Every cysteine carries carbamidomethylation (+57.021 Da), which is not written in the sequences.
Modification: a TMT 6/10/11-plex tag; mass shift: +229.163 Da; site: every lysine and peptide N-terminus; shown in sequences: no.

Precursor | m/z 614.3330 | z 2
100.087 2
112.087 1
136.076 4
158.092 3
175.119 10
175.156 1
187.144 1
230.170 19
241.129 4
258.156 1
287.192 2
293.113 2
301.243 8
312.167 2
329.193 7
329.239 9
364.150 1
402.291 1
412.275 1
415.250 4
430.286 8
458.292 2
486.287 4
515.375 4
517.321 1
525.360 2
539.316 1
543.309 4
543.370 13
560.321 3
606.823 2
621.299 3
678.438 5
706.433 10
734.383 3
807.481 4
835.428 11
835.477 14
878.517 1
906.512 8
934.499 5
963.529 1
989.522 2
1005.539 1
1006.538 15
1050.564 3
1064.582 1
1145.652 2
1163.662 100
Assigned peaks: y1 +R (175.12), b1 +V (329.24), b2 +T (430.29), b3 +I (543.37), b4 +Y (706.43), b5 +E (835.48), b6 +A (906.51), y1-NH3 (158.09), y2-CH4SO (258.16), y3-CH4SO (329.19), y5-CH4SO (621.30), y6-CH4SO (734.38), y7-CH4SO (835.43), b2-H2O (412.28), b3-H2O (525.36), a1 (301.24), a2 (402.29), a3 (515.38), a4 (678.44), a5 (807.48), a6 (878.52), internal YEA (364.15), immonium R-NH3 (112.09), immonium Y (136.08), intact tag (230.17)
Proposed peptides: {"VTIYEAM[+15.9949]R": "99%"}
Chemical formula: C51[13C]4H91N12[15N]O16S
Share of listed intensity explained: 48%
Bonds covered: 7 of 7
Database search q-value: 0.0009
Source protein: Plectin (Plec, Q9QXS1)
Location: 3513-3520
Neutral mass: 1226.651 Da

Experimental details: Sample: Mus musculus. Sample details: strain: C57BL/6J; genotype: wild type. The peptides come from proteins digested with trypsin. Instrument: Orbitrap Fusion Lumos.